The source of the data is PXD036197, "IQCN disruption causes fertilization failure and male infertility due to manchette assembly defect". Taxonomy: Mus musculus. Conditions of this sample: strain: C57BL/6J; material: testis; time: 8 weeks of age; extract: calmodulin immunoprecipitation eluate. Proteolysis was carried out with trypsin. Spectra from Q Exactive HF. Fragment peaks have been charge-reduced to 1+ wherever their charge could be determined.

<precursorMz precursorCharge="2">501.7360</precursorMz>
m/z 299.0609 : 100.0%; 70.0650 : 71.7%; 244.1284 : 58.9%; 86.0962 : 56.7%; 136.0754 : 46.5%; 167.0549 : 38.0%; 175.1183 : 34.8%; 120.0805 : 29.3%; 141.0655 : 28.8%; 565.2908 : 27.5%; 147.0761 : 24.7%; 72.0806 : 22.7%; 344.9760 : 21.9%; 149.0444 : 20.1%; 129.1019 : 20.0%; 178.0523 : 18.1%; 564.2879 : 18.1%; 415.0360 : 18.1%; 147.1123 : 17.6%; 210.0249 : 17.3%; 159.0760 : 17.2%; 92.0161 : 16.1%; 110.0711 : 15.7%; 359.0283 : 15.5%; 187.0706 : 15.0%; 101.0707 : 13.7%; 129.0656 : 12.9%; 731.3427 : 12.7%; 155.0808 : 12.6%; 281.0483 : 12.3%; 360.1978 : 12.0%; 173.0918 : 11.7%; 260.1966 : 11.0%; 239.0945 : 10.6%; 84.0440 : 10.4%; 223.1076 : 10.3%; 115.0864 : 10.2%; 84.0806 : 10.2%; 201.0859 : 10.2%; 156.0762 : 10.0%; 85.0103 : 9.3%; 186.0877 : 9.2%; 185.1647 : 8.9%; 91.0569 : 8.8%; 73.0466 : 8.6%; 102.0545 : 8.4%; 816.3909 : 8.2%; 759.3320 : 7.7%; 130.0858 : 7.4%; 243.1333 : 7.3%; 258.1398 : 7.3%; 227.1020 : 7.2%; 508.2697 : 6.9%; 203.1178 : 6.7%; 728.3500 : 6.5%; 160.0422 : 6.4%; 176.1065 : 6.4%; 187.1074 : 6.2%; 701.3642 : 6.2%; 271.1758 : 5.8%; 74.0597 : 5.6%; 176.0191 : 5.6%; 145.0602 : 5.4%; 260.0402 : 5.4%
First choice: ADDGRPFPQ
ID confidence: about even, 45%
Neutral mass: 1001.457 Da
Ions assigned:
y1+: 147.0761
y2+: 244.1284
y6+: 701.3642
y7+: 816.3909
b2+: 187.0706
b7+: 759.3320
y1-H2O+: 129.0656
y2-NH3+: 227.1020
a2+: 159.0760
a7+: 731.3427
P immonium: 70.0650
Q-NH3 immonium: 84.0440
Q immonium: 101.0707
F immonium: 120.0805